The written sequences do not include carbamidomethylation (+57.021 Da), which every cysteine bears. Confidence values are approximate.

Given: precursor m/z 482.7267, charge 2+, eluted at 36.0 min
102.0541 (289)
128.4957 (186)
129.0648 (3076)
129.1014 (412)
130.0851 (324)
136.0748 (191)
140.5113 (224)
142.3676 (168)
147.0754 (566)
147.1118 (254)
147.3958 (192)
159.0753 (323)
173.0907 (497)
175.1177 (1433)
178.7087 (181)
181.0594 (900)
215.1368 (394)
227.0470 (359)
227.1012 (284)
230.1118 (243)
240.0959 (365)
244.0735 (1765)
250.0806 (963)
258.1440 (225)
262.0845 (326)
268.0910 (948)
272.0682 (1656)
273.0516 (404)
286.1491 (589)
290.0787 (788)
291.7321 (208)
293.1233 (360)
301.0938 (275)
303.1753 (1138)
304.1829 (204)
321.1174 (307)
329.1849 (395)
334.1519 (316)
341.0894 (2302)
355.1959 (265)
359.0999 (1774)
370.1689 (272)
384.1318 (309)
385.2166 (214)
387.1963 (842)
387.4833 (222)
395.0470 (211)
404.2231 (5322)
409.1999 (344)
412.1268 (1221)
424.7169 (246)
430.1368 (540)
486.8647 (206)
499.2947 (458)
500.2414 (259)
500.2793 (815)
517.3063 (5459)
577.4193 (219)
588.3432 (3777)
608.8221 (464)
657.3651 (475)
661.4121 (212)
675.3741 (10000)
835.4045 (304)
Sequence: ECSALTQR
Assignment confidence: high
Close rivals: none
Mods: only the fixed ones
Molecular formula: C37H65N13O15S
Precursor error: -5.7 ppm
Cleavages seen: 7 of 7
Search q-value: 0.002
Order not shown by the fragments: none
Labelled peaks: 102.0541: a1; 159.0753: int(SA); 175.1177: y1; 215.1368: int(LT); 230.1118: int(TQ); 262.0845: a2; 272.0682: b2-18; 286.1491: y2-17; 290.0787: b2; 303.1753: y2; 329.1849: y6-18^2+; 359.0999: b3-18; 387.1963: y3-17; 404.2231: y3; 409.1999: y7-18^2+; 430.1368: b4-18; 499.2947: y4-18; 500.2793: y4-17; 517.3063: y4; 588.3432: y5; 657.3651: y6-18; 675.3741: y6; 835.4045: y7

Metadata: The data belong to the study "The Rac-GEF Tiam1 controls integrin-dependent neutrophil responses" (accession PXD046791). The sample is from Mus musculus. Sample details: material: neutrophils; treatment: fMLP; bait GST-Rac1-G15A; extract: GST-Rac1-G15A pull-down, high-pH reversed-phase fractions. Enzymatic digestion was performed using trypsin. Fragmentation by HCD; spectra measured on Orbitrap Fusion Lumos.